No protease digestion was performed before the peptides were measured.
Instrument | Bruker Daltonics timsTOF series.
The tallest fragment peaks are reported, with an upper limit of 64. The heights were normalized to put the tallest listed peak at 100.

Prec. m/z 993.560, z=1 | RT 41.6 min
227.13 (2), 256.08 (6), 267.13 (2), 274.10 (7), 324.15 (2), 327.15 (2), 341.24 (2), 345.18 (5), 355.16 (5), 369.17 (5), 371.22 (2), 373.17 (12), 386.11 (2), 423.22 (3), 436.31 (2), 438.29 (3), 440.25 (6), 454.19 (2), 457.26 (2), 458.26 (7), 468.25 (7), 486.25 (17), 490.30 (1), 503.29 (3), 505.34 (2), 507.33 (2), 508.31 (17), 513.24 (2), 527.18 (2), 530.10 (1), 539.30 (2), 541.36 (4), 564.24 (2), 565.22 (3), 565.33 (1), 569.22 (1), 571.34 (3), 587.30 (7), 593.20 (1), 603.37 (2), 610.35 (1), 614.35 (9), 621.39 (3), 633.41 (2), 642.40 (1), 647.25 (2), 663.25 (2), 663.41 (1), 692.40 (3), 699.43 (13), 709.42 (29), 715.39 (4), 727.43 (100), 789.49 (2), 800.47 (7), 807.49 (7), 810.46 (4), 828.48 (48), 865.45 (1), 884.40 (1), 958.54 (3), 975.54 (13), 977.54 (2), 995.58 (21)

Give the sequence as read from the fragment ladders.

The 1+ precursor at m/z 993.560 corresponds to a neutral mass of 992.553 Da.

y ions in order from the C-terminus, measured from water plus a proton (19.018):
y2 267.13: +248.11 = tentatively F + T, order unknown
y4 508.31: +241.18 = tentatively K + L/I, order unknown
y5 621.39: +113.08 = L/I
y7 807.49: +186.10 = tentatively S + V, order unknown
Between the last y ion and the whole peptide (MH+): 186.07 = tentatively W, or A + D, or E + G, order unknown

b fragments, read from the N-terminus, starting with one proton (1.007):
b ion 274.10: +273.09 = tentatively S + W, order unknown
b ion 373.17: +99.07 = V
b ion 486.25: +113.08 = L/I
b ion 614.35: +128.10 = K
b ion 727.43: +113.08 = L/I
b ion 828.48: +101.05 = T
Subtract the last b ion from the whole peptide (MH+, less water): 147.07 = F

From b 274.10, y 807.49 and the neutral mass: 87.02 = S

From these steps alone: [186.07 Da]SVLKLTF. Read L as L or I.

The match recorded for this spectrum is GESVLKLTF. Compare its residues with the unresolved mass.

GE weighs 186.064, for the gap of 186.07.
Its calculated mass is 992.554 Da, and the precursor gives 992.553.

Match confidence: near certain, 99%
Explained peaks:
y2	267.13
b3	274.10
a4	345.18
b4-18	355.16
b4	373.17
a5	458.26
b5-18	468.25
b5	486.25
y4-18	490.30
y4	508.31
y5-18	603.37
b6	614.35
y5	621.39
a7	699.43
b7-18	709.42
b7	727.43
y7-18	789.49
y7	807.49
b8-18	810.46
b8	828.48
precursor-18	975.54